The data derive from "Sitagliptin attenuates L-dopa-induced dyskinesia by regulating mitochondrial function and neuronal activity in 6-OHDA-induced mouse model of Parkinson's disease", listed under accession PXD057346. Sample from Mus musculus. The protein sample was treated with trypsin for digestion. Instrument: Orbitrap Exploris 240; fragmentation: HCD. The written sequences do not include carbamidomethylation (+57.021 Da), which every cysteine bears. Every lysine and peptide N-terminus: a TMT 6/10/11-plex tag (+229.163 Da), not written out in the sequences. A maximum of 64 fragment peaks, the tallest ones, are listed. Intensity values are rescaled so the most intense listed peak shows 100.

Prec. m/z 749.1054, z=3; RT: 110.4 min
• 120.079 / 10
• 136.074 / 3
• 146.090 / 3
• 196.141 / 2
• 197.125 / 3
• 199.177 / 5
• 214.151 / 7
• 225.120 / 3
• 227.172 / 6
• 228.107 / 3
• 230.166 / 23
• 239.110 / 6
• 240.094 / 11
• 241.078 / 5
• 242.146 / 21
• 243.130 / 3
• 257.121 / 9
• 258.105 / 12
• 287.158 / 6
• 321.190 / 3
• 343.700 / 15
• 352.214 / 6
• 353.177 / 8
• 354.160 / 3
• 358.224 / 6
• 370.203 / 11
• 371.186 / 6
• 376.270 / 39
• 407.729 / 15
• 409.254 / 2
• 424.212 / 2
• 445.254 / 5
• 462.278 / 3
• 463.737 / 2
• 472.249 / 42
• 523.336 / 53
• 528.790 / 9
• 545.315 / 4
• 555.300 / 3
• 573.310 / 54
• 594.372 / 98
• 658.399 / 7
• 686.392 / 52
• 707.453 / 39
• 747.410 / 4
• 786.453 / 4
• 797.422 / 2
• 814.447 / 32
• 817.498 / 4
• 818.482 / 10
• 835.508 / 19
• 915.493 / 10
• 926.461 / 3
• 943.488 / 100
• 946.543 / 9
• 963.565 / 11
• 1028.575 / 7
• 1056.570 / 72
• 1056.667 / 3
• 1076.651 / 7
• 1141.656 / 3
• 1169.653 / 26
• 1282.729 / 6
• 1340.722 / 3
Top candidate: QSQLQELILQQIAFK (0.99)
Modified residues: only the fixed ones
Mass error: -13.5 ppm
Share of listed intensity explained: 85%
Cleavages seen: 14 of 14
Observed mass: 2244.294 Da
Identified fragments:
m/z 376.270: y1
m/z 523.336: y2
m/z 594.372: y3
m/z 707.453: y4
m/z 835.508: y5
m/z 963.565: y6
m/z 1076.651: y7
m/z 358.224: b1
m/z 445.254: b2
m/z 573.310: b3
m/z 686.392: b4
m/z 814.447: b5
m/z 943.488: b6
m/z 1056.570: b7
m/z 1169.653: b8
m/z 1282.729: b9
m/z 818.482: y5-NH3
m/z 946.543: y6-NH3
m/z 555.300: b3-H2O
m/z 797.422: b5-NH3
m/z 926.461: b6-NH3
m/z 545.315: a3
m/z 658.399: a4
m/z 786.453: a5
m/z 915.493: a6
m/z 1028.575: a7
m/z 1141.656: a8
m/z 199.177: internal LI-CO
m/z 214.151: internal QL-CO
m/z 225.120: internal EL-H2O
m/z 227.172: internal LI
m/z 240.094: internal QE-H2O
m/z 242.146: internal QL
m/z 243.130: internal EL
m/z 257.121: internal QQ
m/z 258.105: internal QE
m/z 353.177: internal LQE-H2O
m/z 370.203: internal QLQ
m/z 371.186: internal LQE
m/z 120.079: imm. F
m/z 230.166: cleaved tag